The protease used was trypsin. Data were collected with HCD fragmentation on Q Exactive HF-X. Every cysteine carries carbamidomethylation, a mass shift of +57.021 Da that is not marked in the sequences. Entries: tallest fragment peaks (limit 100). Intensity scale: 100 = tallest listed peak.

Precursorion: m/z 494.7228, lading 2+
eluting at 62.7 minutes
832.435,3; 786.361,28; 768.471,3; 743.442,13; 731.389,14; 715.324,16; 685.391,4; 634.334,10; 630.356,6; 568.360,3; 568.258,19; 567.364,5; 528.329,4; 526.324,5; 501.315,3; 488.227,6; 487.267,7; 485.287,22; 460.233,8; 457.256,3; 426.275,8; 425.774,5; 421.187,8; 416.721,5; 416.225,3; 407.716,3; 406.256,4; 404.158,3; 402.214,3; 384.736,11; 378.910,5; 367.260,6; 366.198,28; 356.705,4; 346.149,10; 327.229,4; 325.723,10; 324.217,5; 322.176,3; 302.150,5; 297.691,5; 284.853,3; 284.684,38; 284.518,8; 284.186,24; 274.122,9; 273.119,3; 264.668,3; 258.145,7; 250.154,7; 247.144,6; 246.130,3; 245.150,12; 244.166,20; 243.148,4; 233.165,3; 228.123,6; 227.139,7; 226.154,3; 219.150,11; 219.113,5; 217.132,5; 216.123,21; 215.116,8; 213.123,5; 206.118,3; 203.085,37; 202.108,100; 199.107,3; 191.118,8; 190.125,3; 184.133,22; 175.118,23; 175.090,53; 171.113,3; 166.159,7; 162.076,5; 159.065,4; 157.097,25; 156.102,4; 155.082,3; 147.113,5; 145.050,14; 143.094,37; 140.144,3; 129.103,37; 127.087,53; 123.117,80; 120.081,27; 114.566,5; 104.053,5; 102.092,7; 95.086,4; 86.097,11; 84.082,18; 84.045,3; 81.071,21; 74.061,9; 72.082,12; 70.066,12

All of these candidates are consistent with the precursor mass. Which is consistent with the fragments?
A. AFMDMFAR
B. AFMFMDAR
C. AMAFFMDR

Candidate C: AMAFFMDR. Ion matches (b and y): 2 for A, 2 for B and 7 for C.

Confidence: 99%
Marked peaks: immonium M at 104.053; immonium F at 120.081; a2 at 175.090; y1 at 175.118; b2 at 203.085; a3 at 246.130; y2-NH3 at 273.119; b3 at 274.122; y3-NH3 at 404.158; b4 at 421.187; b5 at 568.258; y5 at 715.324; y6 at 786.361